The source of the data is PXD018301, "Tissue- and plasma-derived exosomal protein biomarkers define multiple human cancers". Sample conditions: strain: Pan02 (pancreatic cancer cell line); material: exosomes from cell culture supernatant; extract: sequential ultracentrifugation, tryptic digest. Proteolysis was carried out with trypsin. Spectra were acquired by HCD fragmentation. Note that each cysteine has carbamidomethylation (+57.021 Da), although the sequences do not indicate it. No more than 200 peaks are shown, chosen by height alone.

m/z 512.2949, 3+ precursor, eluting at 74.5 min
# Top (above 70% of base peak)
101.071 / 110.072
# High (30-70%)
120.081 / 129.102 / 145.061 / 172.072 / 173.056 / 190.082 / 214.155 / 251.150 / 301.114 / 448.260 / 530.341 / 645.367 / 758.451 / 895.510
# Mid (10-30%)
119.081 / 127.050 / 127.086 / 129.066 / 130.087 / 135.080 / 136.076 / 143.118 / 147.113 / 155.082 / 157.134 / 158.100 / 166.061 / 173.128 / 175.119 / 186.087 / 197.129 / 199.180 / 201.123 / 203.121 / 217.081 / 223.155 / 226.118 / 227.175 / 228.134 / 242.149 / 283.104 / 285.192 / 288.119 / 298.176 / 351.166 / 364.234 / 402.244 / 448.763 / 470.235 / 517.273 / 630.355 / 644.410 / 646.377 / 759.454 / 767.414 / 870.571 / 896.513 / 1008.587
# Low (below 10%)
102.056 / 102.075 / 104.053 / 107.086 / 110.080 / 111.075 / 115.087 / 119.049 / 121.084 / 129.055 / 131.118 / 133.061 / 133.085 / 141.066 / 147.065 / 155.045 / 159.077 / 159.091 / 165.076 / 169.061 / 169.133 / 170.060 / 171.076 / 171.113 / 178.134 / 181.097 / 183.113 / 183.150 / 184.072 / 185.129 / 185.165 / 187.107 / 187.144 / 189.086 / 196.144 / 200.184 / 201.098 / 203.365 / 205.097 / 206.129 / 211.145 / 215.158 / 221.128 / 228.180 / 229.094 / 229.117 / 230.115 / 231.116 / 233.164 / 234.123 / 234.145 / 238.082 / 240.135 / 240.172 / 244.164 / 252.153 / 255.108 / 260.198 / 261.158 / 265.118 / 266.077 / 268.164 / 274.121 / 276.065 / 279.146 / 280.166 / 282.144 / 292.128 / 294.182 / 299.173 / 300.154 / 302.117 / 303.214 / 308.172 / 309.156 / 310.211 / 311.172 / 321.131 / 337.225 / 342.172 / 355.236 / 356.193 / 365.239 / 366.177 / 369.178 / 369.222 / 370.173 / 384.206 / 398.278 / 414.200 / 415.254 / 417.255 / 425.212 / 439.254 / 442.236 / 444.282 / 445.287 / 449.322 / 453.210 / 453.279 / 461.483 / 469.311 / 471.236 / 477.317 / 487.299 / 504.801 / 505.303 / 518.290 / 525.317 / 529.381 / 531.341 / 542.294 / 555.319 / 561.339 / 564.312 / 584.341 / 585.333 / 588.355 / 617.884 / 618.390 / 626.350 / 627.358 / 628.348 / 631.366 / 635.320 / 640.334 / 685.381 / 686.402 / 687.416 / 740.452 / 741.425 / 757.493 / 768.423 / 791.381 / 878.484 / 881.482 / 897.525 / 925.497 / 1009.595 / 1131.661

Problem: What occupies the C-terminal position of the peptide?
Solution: K, that is, lysine.

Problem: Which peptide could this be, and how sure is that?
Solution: DGQLLIHLDLNRK - confident, 99%

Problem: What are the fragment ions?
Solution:
147.113 → y1
303.214 → y2
417.255 → y3
530.341 → y4
645.367 → y5
758.451 → y6
895.510 → y7
448.260 → y7++
1008.587 → y8
504.801 → y8++
561.339 → y9++
617.884 → y10++
173.056 → b2
301.114 → b3
414.200 → b4
129.102 → y1-H2O
130.087 → y1-NH3
628.348 → y5-NH3
741.425 → y6-NH3
878.484 → y7-NH3
439.254 → y7-H2O++
155.045 → b2-H2O
283.104 → b3-H2O
145.061 → a2
299.173 → internal-GQL
355.236 → internal-QLL
364.234 → internal-LIH
366.177 → internal-HLD
477.317 → internal-LLIH
101.071 → imm(Q)
110.072 → imm(H)
102.075 → imm(Q) M+1
111.075 → imm(H) M+1
302.117 → b3 M+1
365.239 → internal-LIH M+1
448.763 → y7++ M+1
505.303 → y8++ M+1
531.341 → y4 M+1
618.390 → y10++ M+1
646.377 → y5 M+1
759.454 → y6 M+1
896.513 → y7 M+1
1009.595 → y8 M+1